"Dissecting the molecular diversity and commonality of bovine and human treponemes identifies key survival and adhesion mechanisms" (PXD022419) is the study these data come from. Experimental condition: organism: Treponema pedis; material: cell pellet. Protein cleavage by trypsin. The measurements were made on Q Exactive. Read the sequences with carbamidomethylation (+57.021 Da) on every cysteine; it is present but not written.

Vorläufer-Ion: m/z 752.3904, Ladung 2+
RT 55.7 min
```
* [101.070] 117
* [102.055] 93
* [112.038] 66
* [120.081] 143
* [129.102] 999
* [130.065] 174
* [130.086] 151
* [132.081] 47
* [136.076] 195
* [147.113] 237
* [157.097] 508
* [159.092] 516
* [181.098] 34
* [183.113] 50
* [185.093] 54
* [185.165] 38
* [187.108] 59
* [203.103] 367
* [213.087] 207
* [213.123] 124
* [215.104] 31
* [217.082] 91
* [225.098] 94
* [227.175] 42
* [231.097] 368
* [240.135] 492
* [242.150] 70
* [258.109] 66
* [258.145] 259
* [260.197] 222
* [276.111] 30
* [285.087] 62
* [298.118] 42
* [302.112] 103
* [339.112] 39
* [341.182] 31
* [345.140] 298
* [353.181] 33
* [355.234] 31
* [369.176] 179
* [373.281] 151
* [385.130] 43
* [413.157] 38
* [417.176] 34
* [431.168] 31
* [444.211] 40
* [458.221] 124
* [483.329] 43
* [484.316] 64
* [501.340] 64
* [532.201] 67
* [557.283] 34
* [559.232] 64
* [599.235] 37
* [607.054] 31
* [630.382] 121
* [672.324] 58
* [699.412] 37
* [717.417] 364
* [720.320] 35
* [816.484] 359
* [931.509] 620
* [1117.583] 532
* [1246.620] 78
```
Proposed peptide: GVTEWDVSEQLLK (0.99)
Formula: C67H106N16O23 | Calculated monoisotopic mass: 1502.7617 Da | Error: +3.0 ppm | Backbone bonds with an ion: 11 of 12 | Source protein: Peptidase, M24 (TPE_1651, S6A0D7) | Residues: 334-346 | Neutral mass: 1502.766 Da
Annotation: 101.070 (immonium Q) | 102.055 (immonium E) | 129.102 (a2) | 130.086 (y1-NH3) | 147.113 (y1) | 157.097 (b2) | 159.092 (immonium W) | 187.108 (int(VS)) | 203.103 (int(TE-CO)) | 213.087 (int(TE-H2O)) | 215.104 (int(DV)) | 217.082 (int(SE)) | 227.175 (int(LL)) | 231.097 (int(TE)) | 240.135 (b3-H2O) | 242.150 (int(QL)) | 258.109 (int(EQ)) | 258.145 (b3) | 260.197 (y2) | 302.112 (int(WD)) | 345.140 (int(SEQ)) | 355.234 (int(QLL)) | 369.176 (b4-H2O) | 373.281 (y3) | 417.176 (int(TEW)) | 444.211 (int(VSEQ)) | 458.221 (int(SEQL)) | 483.329 (y4-H2O) | 484.316 (y4-NH3) | 501.340 (y4) | 532.201 (int(TEWD)) | 630.382 (y5) | 717.417 (y6) | 816.484 (y7) | 931.509 (y8) | 1117.583 (y9)